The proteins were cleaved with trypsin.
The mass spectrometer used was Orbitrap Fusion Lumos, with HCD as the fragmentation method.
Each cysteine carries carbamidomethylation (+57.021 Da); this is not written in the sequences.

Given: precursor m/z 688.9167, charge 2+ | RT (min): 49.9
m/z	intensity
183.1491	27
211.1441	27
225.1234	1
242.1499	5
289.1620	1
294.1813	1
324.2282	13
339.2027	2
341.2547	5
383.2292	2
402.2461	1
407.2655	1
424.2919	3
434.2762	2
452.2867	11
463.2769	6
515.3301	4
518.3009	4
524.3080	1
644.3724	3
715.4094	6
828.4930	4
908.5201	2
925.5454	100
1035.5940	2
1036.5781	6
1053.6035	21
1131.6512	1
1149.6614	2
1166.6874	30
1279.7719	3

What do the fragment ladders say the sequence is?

Charge 2+ and m/z 688.9167 put the neutral mass of the precursor at 1375.819 Da.

Reading the y ions from the C-terminus, with water plus a proton (19.018) as the start:
y2 289.1620: +270.1442 = possibly N + R
y3 402.2461: +113.0841 = L/I
y4 515.3301: +113.0840 = L/I
y5 644.3724: +129.0423 = E
y6 715.4094: +71.0370 = A
y7 828.4930: +113.0836 = L/I
y8 925.5454: +97.0524 = P
y9 1053.6035: +128.0581 = Q
y10 1166.6874: +113.0839 = L/I
y11 1279.7719: +113.0845 = L/I
Between the last y ion and the whole peptide (MH+): 97.05 = P

Stepping through the b ions from the N-terminus, beginning from a proton (1.007):
b2 211.1441: +210.1368 = possibly L/I + P
b3 324.2282: +113.0841 = L/I
b4 452.2867: +128.0585 = Q

Together the steps give PLLQPLAELL<270.1442>, with each open stretch written as its mass. L stands for leucine or isoleucine, which have the same mass.

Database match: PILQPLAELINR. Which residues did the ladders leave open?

The gap of 270.1442 is NR, calculated 270.144.
Peptide mass: 1375.819 Da (calculated).

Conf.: 0.99
Assigned peaks: 925.5454 (y8); 1166.6874 (y10); 211.1441 (b2); 183.1491 (a2); 1053.6035 (y9); 324.2282 (b3); 452.2867 (b4); 1036.5781 (y9-NH3); 715.4094 (y6); 463.2769 (y8++); 242.1499 (internal-LQ); 828.4930 (y7); 518.3009 (y9-H2O++); 515.3301 (y4); 644.3724 (y5); 1279.7719 (y11); 424.2919 (a4); 434.2762 (b4-H2O); 908.5201 (y8-NH3); 1149.6614 (y10-NH3); 339.2027 (internal-LQP); 1035.5940 (y9-H2O); 289.1620 (y2); 402.2461 (y3); 524.3080 (internal-PLAEL)